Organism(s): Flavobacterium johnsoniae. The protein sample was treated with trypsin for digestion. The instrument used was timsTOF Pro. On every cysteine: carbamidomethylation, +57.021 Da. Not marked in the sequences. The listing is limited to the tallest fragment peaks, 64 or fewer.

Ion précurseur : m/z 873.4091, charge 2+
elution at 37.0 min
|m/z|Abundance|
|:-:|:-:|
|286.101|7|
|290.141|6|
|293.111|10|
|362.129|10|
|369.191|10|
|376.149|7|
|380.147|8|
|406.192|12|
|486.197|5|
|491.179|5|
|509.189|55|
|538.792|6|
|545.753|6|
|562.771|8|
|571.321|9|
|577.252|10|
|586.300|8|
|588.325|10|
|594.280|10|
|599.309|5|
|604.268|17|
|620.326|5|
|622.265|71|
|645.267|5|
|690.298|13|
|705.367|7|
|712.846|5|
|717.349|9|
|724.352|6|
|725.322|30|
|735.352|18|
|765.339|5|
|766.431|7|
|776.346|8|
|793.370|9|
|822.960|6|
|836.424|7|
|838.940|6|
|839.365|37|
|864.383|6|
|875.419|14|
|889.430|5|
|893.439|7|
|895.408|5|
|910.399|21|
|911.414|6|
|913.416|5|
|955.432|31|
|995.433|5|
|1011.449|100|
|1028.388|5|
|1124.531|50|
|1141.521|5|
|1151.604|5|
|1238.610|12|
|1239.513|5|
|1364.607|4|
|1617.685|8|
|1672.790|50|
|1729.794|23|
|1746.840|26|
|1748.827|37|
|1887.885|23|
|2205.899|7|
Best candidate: DTYELITANSSNFDR
Reliability: confident
PTMs: none; Share of listed intensity explained: 50%; Bond coverage: 8 of 14; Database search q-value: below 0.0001; Protein: DUF4142 domain-containing protein (SAMN05444388_10555, A0A1M5NLK1); Residues: 119-133; Measured neutral mass: 1744.804 Da; Order not fixed by the main ion series: D1-Y3, S10-F13, D14-R15
Peak assignments:
290.141 y2
293.111 int(YE)
362.129 b3-H2O
380.147 b3
491.179 b4-H2O
509.189 b4
562.771 y10^2
594.280 a5
604.268 b5-H2O
622.265 b5
717.349 b6-H2O
725.322 y6
735.352 b6
839.365 y7
889.430 b8-H2O
910.399 y8
1011.449 y9
1124.531 y10